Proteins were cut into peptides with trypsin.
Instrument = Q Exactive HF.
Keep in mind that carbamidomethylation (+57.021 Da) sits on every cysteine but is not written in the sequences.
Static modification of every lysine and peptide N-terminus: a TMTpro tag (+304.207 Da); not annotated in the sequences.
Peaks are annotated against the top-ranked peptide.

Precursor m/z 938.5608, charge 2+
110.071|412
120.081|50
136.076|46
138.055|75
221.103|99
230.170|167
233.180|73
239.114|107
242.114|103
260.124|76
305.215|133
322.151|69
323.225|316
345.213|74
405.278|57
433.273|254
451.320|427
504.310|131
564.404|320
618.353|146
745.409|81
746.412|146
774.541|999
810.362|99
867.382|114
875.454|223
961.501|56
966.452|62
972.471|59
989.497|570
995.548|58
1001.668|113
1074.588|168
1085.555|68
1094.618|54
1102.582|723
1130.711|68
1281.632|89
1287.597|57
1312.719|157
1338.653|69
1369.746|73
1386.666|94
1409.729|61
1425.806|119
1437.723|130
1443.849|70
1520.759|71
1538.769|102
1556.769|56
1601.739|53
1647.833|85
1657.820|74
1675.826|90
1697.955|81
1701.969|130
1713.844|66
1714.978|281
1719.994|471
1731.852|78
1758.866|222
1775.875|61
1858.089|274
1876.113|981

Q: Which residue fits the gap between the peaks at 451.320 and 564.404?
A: Observed 113.084, residue mass 113.084, matched to leucine or isoleucine (L/I).

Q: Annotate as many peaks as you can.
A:
451.320	y1 +K
564.404	y2 +L
774.541	y4 +PI
1001.668	y6 +NL
1130.711	y7 +E
1443.849	y10 +ANQ
433.273	b1 +Q
504.310	b2 +A
618.353	b3 +N
746.412	b4 +Q
875.454	b5 +E
989.497	b6 +N
1102.582	b7 +L
1312.719	b9 +PI
1425.806	b10 +L
972.471	b6-NH3
1085.555	b7-NH3
405.278	a1
961.501	a6
1074.588	a7
1876.113	p
305.215	intact tag

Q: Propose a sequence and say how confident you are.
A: QANQENLPILK
ID confidence: 99%
Close rivals: none close

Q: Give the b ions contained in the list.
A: b1, b2, b3, b4, b5, b6, b7, b9 and b10.

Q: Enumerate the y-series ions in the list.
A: y1, y2, y4, y6, y7 and y10.